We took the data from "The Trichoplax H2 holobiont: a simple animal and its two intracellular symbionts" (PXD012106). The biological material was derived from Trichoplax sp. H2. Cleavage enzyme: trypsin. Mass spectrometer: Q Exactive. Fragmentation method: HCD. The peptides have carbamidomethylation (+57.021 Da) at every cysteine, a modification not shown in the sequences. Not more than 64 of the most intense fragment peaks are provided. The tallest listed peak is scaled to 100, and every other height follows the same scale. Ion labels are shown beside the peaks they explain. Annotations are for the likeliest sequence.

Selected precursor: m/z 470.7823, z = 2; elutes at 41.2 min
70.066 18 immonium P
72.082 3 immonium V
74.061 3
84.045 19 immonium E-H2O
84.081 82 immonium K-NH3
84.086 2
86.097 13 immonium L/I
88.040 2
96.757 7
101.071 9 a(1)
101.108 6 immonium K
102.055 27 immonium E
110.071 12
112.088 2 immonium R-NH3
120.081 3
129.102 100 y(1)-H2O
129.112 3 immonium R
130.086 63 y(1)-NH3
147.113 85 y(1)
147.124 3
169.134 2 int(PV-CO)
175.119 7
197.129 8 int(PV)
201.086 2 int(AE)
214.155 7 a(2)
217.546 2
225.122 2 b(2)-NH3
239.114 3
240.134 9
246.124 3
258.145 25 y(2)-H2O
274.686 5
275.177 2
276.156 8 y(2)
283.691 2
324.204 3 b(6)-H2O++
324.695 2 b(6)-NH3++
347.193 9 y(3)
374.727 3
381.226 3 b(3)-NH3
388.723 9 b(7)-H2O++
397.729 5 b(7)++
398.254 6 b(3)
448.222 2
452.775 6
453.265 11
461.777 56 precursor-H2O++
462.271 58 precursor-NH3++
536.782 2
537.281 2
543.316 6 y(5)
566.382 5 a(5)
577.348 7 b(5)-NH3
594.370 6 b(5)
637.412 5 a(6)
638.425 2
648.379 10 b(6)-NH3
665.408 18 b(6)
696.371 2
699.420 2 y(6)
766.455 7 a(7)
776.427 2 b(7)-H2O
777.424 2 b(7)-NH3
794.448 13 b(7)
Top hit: QLRPVAEK
Estimated probability: 0.99
Modified residues: none | Elemental formula: C41H73N13O12 | Calculated monoisotopic mass: 939.5502 Da | Intensity explained: 89% | Bond coverage: 5 of 7 | Source protein: H(+)-transporting two-sector ATPase (TRIADDRAFT_50246, B3RW75) | Location: 193-200 | Precursor neutral mass: 939.550 Da | Order not shown by the fragments: Q1-L2, P4-V5